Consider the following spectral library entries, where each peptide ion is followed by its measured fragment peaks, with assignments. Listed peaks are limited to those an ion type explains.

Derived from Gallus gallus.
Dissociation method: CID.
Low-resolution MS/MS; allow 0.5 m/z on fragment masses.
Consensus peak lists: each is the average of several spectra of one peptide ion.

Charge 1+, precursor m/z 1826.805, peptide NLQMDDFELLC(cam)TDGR
834.50 203 y7
835.40 53 y7 isotope
1110.50 999 y9
1111.60 352 y9 isotope
1208.60 92 y10-NH3
1209.50 40 y10-NH3 isotope
1225.50 745 y10
1226.60 213 y10 isotope
1808.90 289 prec-H2O
1809.80 986 prec-NH3
Estimated probability: 99%

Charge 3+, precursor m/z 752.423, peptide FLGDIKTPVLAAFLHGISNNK
261.10 122 y2 or b2
385.40 261 y7^2 or y11-H2O^3
433.10 190 b4
462.30 331 y4
515.40 138 y9^2
518.30 103 a5
546.20 199 b5
575.30 115 y5
578.60 135 b11^2
605.00 148 b12-H2O^2
608.60 110 y17^3
614.10 345 b12^2
632.40 999 y6
633.40 296 y6 isotope
666.10 759 y19^3 or b19^3
678.50 91 b13-H2O^2
687.30 133 b13^2
703.70 244 y20^3 or b20^3
735.10 216 b14-H2O^2
741.00 834 y14^2
769.40 552 y7
770.40 215 y7 isotope
791.60 534 y15^2
812.60 393 b15^2
841.20 257 b16^2
855.40 549 y16^2
882.40 291 y8
883.50 212 y8 isotope
897.70 464 b17^2
912.20 568 y17^2
989.20 172 b19-H2O^2 or y19-H2O^2
998.20 788 y19^2 or b19^2
1029.40 280 y9
1030.40 130 y9 isotope
1055.30 417 b20^2
1084.50 96 b10
1100.50 131 y10
1226.60 166 b12
1227.60 102 b12 isotope
Estimated probability: 99%

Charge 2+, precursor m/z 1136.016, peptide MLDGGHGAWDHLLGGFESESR
478.30 78 y4
611.40 44 b6
739.40 48 b8
811.60 79 y7
868.50 305 y8
890.50 44 y16-H2O^2
899.80 138 y16^2
925.50 79 b9
956.50 999 y18^2
981.50 201 y9
1014.30 122 y19^2
1022.40 78 b10-H2O
1040.40 380 b10
1041.40 110 b10 isotope
1070.70 47 y20^2
1076.50 42 y10-H2O
1094.60 87 y10
1095.70 56 y10 isotope
1177.50 53 b11
1213.60 41 y11-H2O
1231.60 622 y11
1232.60 243 y11 isotope
1290.60 87 b12
1291.50 42 b12 isotope
1346.70 106 y12
1347.60 48 y12 isotope
1403.70 113 b13
1404.80 64 b13 isotope
1532.60 104 y13
1533.70 59 y13 isotope
1603.80 43 y14
1660.80 106 y15
1661.80 81 y15 isotope
1793.90 55 b17
Estimated probability: 99%

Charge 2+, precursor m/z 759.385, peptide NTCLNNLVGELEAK
347.30 102 y3
432.20 53 b4
460.40 240 y4
546.10 46 b5
589.40 97 y5
629.30 49 y6-NH3
643.20 124 b6-NH3
646.40 999 y6
647.40 244 y6 isotope
651.80 74 y12^2
702.50 66 y13^2
728.30 70 y7-NH3
745.40 594 y7
746.50 178 y7 isotope
750.30 161 prec-H2O^2
855.30 476 b8-NH3
856.30 150 b8-NH3 isotope
858.50 170 y8
859.50 67 y8 isotope
872.40 220 b8
873.40 67 b8 isotope
912.40 53 b9-NH3
972.50 213 y9
973.50 75 y9 isotope
1041.40 152 b10-NH3
1042.40 64 b10-NH3 isotope
1086.50 339 y10
1087.50 144 y10 isotope
1153.40 59 b11-H2O
1154.50 106 b11-NH3
1171.40 110 b11
1199.50 188 y11
1200.60 95 y11 isotope
1282.50 65 b12-H2O
1283.50 91 b12-NH3
1302.60 251 y12
1303.60 148 y12 isotope
1354.50 58 b13-NH3
Estimated probability: 99%

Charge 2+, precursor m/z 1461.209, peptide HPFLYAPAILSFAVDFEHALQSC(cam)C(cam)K
554.30 48 y4
711.40 51 b6-H2O
729.40 51 b6
795.40 63 y6
866.40 76 y7
1003.40 158 y8
1004.40 59 y8 isotope
1097.20 93 y19^2
1132.60 84 y20^2 or y9
1270.80 532 y22^2
1279.50 481 y10
1280.50 229 y10 isotope
1344.30 999 y23^2
1388.40 268 b24^2
1392.90 348 y24^2
1394.50 177 y11
1395.50 86 y11 isotope
1410.60 42 b13-H2O
1428.70 41 b13
1493.60 43 y12
1509.70 53 b14-H2O
1510.70 49 b14-H2O isotope
1527.70 49 b14
1564.60 99 y13
1565.60 62 y13 isotope
1624.70 256 b15-H2O
1625.70 189 b15-H2O isotope
1642.70 96 b15
1643.80 62 b15 isotope
1711.70 60 y14
1712.70 39 y14 isotope
1798.70 137 y15
1799.80 89 y15 isotope
1900.90 71 b17-H2O
1911.80 112 y16
1912.90 82 y16 isotope
1918.90 40 b17
1920.00 37 b17 isotope
Estimated probability: 99%

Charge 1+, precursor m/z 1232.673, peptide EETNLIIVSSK
533.40 173 y5
569.30 233 b5-H2O
570.30 49 b5-H2O isotope
682.30 180 b6-H2O
683.30 94 b6-H2O isotope
700.30 95 b6
795.30 114 b7-H2O
813.40 90 b7
894.40 94 b8-H2O
912.40 113 b8
913.50 42 b8 isotope
974.50 120 y9
975.50 30 y9 isotope
1214.60 999 prec-H2O
Estimated probability: 99%